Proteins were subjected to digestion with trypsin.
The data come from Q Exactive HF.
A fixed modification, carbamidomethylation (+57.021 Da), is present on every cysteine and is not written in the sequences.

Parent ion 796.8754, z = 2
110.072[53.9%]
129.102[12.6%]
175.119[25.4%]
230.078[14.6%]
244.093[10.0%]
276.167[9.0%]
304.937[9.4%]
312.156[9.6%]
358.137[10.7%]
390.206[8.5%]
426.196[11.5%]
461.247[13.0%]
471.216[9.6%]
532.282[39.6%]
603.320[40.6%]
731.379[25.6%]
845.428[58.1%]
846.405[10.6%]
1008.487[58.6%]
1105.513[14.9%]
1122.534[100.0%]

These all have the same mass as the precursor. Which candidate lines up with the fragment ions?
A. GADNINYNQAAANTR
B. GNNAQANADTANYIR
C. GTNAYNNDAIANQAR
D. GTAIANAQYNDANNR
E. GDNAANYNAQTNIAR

GADNINYNQAAANTR, option A.

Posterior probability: 99%
Peak identities: 175.119 -> y1 +R | 276.167 -> y2 +T | 390.206 -> y3 +N | 461.247 -> y4 +A | 532.282 -> y5 +A | 603.320 -> y6 +A | 731.379 -> y7 +Q | 845.428 -> y8 +N | 1008.487 -> y9 +Y | 1122.534 -> y10 +N | 244.093 -> b3 +GAD | 358.137 -> b4 +N | 471.216 -> b5 +I | 1105.513 -> y10-NH3 | 230.078 -> internal DN